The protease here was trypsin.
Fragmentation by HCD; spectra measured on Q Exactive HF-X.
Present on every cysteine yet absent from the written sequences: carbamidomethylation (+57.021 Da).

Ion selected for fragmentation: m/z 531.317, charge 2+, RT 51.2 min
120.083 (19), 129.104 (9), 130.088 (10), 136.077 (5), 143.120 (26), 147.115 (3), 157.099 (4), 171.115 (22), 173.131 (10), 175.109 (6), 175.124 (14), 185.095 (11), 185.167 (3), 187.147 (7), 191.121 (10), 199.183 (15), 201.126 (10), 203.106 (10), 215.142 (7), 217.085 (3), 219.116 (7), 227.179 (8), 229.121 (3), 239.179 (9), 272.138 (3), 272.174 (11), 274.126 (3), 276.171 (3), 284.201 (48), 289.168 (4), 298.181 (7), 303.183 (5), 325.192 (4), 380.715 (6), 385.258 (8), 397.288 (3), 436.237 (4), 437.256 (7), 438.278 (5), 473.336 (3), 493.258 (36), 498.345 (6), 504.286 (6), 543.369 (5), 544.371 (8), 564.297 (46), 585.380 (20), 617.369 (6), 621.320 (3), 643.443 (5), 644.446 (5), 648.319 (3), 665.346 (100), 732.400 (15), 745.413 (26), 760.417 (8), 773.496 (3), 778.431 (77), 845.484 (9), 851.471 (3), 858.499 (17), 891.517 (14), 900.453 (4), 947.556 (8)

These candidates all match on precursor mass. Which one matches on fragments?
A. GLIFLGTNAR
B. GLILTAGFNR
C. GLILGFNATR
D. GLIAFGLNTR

B fits best.

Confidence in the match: 99%
Peak labels: 120.083 is imm(F), 143.120 is a2, 171.115 is b2, 175.124 is y1, 187.147 is int. LT-CO, 199.183 is int. LI-CO, 215.142 is int. LT, 227.179 is int. LI, 272.138 is y2-NH3, 284.201 is b3, 289.168 is y2, 380.715 is y7-H2O++, 397.288 is b4, 436.237 is y3, 437.256 is y8-H2O++, 493.258 is y4, 564.297 is y5, 648.319 is y6-NH3, 665.346 is y6, 760.417 is y7-H2O, 778.431 is y7, 891.517 is y8
Probably co-isolated: AFIDIVETR/2 at m/z 532.30, with 219.116 is b2, 276.171 is y2, 504.286 is y4, 617.369 is y5, 732.400 is y6, 845.484 is y7